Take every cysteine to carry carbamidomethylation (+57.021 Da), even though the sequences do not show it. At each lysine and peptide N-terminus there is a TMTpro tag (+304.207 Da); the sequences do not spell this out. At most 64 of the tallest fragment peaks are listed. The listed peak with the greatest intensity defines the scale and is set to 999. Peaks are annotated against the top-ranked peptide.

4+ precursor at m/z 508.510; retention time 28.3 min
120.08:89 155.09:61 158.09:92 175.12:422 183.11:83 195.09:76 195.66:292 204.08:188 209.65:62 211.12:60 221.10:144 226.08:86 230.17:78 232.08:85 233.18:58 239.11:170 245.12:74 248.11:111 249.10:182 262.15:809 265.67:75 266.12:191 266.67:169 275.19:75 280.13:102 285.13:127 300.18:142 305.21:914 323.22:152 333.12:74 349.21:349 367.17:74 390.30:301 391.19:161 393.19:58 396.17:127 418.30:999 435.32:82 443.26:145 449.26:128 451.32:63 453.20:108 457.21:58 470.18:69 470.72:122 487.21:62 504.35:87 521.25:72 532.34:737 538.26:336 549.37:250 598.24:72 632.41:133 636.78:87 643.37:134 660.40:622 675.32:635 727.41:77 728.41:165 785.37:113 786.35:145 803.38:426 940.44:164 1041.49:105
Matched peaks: 175.12 (y1 +R), 262.15 (y2 +S), 391.19 (y3 +E), 538.26 (y4 +F), 675.32 (y5 +H), 803.38 (y6 +Q), 940.44 (y7 +H), 470.72 (y7^2), 1041.49 (y8 +T), 521.25 (y8^2), 636.78 (y10^2 +CA), 418.30 (b1 +L), 532.34 (b2 +N), 660.40 (b3 +Q), 158.09 (y1-NH3), 245.12 (y2-NH3), 785.37 (y6-H2O), 786.35 (y6-NH3), 393.19 (y6-H2O^2), 643.37 (b3-NH3), 390.30 (a1), 504.35 (a2), 632.41 (a3), 204.08 (internal CA-CO), 211.12 (internal TH-CO), 221.10 (internal TH-H2O), 232.08 (internal CA), 239.11 (internal TH), 266.12 (internal HQ), 285.13 (internal HF), 333.12 (internal CAT), 367.17 (internal THQ), 470.18 (internal CATH), 120.08 (imm F), 305.21 (whole tag)
Ranking:
* LNQVCATHQHFESR | 99%
Modified residues: only the fixed ones | Chemical formula: C80[13C]7H136N26[15N]2O26S | Intensity explained: 72% | Bonds covered: 12 of 13 | Protein's organism: Mus musculus | Measured neutral mass: 2030.011 Da | Order not shown by the fragments: C5-A6

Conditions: The sample is from Mus musculus. The sample: run type: fraction series; material: leukemia cells from xenograft; health: CRLF2-rearranged Ph-like B-cell acute lymphoblastic leukemia; treatment: ruxolitinib in vivo; extract: TiO2 phosphopeptide enrichment; mixed channels: ruxolitinib 0, 3, 7, 28, 56 days in two xenograft models; fraction: 2. enzyme=trypsin. Precursors were fragmented using HCD; instrument: Q Exactive HF.